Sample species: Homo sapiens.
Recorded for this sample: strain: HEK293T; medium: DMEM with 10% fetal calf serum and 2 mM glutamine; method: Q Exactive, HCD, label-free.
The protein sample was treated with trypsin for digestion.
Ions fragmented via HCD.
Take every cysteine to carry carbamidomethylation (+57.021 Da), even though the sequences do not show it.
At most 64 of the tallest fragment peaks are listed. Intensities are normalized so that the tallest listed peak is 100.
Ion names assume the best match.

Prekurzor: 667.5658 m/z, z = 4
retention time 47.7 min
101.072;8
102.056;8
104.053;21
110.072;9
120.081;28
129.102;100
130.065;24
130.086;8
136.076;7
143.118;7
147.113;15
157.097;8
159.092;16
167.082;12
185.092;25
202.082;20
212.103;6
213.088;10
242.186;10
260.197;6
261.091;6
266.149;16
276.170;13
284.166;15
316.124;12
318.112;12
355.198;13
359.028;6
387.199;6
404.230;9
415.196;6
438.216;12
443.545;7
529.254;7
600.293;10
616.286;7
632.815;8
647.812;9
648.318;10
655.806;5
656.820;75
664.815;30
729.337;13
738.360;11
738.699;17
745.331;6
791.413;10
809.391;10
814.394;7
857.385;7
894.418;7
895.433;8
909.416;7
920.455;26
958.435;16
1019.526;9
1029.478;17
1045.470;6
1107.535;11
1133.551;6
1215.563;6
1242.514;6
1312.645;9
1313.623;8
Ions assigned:
- y1 +K, 147.11
- y4 +NMH, 529.25
- y5 +A, 600.29
- y6 +E, 729.34
- y7 +Q, 857.39
- y8 +T, 958.44
- y9 +A, 1029.48
- y11 +SV, 1215.56
- y12 +P, 1312.65
- y12(2+), 656.82
- y12(3+), 438.22
- b2 +FK, 276.17
- b3 +Q, 404.23
- b7, 909.42
- b10 +M(+15.99)EG, 1242.51
- y1-H2O, 129.10
- y1-NH3, 130.09
- y12-H2O(2+), 647.81
- b3-NH3, 387.20
- int. GLPS, 355.20
- imm. Q, 101.07
- imm. E, 102.06
- imm. M, 104.05
- imm. H, 110.07
- imm. F, 120.08
- imm. W, 159.09
- y12-H2O(2+) M+1, 648.32
Top candidate: FKQWTSMM(+15.99)EGLPSVATQEANMHK [moderate, 70%] or FKQWTSM(+15.99)MEGLPSVATQEANMHK [very weak, 30%]
The doubt is over which residue is modified.
Protein: Trinucleotide repeat-containing gene 6B protein (TNRC6B, Q9UPQ9); Protein's organism: Homo sapiens; Observed mass: 2666.234 Da